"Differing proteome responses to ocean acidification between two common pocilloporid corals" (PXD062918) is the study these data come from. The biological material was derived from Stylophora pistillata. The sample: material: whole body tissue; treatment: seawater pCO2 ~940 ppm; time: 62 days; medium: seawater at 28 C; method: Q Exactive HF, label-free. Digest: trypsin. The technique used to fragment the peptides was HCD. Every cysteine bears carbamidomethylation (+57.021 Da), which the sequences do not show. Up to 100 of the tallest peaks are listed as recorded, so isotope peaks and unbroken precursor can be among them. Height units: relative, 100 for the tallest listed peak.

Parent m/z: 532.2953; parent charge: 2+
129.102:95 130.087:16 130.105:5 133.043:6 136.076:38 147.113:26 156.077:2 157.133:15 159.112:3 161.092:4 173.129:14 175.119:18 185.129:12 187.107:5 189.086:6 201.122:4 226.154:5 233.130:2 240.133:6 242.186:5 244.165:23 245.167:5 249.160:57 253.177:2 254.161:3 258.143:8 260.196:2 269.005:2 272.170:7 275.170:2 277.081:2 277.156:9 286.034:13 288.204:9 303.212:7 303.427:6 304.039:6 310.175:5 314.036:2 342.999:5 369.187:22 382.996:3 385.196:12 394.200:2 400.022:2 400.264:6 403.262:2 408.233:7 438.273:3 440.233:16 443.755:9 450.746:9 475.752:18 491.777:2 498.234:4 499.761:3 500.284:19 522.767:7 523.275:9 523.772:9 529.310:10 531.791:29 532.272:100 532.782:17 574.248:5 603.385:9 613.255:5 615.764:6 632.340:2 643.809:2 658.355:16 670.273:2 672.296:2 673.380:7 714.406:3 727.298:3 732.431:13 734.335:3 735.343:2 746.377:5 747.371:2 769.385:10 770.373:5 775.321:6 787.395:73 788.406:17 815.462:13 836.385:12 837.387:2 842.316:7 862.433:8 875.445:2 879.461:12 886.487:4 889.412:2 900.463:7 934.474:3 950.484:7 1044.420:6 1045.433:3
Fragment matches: 147.113 y1, 275.170 y2, 403.262 y3, 603.385 y5, 732.431 y6, 879.461 y7, 440.233 y7++, 950.484 y8, 475.752 y8++, 185.129 b2, 129.102 y1-H2O, 130.087 y1-NH3, 258.143 y2-NH3, 714.406 y6-H2O, 815.462 y7-CH4SO, 862.433 y7-NH3, 408.233 y7-CH4SO++, 443.755 y8-CH4SO++, 900.463 b8-NH3, 157.133 a2, 523.772 precursor-NH3++, 130.105 y1-H2O isotope
Likeliest peptide: LAM[Oxidation]ESLKQK
P(correct): 99%
Modified residues: oxidation on M3; Backbone bonds with an ion: 7 of 8; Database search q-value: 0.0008; Precursor neutral mass: 1062.576 Da; Order not fixed by the main ion series: S5-L6